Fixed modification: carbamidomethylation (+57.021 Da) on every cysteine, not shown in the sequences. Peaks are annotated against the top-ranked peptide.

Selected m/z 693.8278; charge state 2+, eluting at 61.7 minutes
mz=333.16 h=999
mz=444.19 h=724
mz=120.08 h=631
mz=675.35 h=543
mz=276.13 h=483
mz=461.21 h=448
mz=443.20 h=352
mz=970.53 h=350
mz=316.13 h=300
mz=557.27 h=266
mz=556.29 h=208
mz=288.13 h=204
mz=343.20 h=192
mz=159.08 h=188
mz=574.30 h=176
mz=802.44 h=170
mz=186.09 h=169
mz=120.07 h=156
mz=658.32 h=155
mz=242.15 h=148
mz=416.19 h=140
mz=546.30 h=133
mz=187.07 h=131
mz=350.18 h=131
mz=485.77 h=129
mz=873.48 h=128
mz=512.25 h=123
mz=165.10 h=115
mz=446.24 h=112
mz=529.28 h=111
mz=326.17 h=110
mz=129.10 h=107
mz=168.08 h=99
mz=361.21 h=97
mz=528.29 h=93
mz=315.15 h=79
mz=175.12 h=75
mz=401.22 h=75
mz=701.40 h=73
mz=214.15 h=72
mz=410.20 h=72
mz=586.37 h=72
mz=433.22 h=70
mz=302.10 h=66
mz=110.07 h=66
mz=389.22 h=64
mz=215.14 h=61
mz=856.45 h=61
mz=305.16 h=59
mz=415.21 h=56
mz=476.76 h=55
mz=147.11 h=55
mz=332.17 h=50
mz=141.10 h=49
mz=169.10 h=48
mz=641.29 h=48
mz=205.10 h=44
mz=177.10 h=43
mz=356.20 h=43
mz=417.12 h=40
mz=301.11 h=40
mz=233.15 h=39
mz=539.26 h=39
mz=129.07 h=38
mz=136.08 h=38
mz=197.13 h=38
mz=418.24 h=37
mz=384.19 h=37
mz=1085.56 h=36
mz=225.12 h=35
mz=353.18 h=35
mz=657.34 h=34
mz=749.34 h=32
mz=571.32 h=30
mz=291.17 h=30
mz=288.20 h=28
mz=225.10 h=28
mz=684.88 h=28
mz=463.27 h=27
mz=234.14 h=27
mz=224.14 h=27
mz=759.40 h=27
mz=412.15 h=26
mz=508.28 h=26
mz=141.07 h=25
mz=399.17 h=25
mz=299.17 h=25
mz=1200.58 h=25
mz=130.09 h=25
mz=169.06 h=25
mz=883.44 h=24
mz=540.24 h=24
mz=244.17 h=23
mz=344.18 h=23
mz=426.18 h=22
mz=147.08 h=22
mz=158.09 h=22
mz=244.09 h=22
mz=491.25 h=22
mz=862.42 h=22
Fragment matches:
  158.09 y(1)-NH3+
  159.08 a(2)+
  169.06 b(2)-H2O+
  175.12 y(1)+
  187.07 b(2)+
  288.20 y(2)+
  302.10 b(3)+
  417.12 b(4)+
  476.76 y(9)-H2O++
  485.77 y(9)++
  586.37 y(5)+
  701.40 y(6)+
  802.44 y(7)+
  856.45 y(8)-NH3+
  873.48 y(8)+
  970.53 y(9)+
  1085.56 y(10)+
  1200.58 y(11)+
Leading candidate: DADDPATDNALLR (fairly confident)
Modified residues: none; Formula: C56H91N17O24; Theoretical neutral mass: 1385.6423 Da; Precursor mass error: -0.9 ppm; Explained intensity: 15%; Bonds covered: 9 of 12; Protein match: Cadherin-13 (CDH13, Q3B7N0); Protein positions: 271-283; Precursor neutral mass: 1385.641 Da; Specificity: one end was not made by the enzyme; Order not fixed by the main ion series: D1-A2, N9-L11

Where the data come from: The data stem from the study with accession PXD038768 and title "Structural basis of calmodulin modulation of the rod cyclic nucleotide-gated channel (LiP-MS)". Material from Bos taurus was analysed. Sample conditions: material: rod outer segment membranes. enzyme=trypsin. How were the spectra acquired? On Orbitrap Exploris 480, using HCD.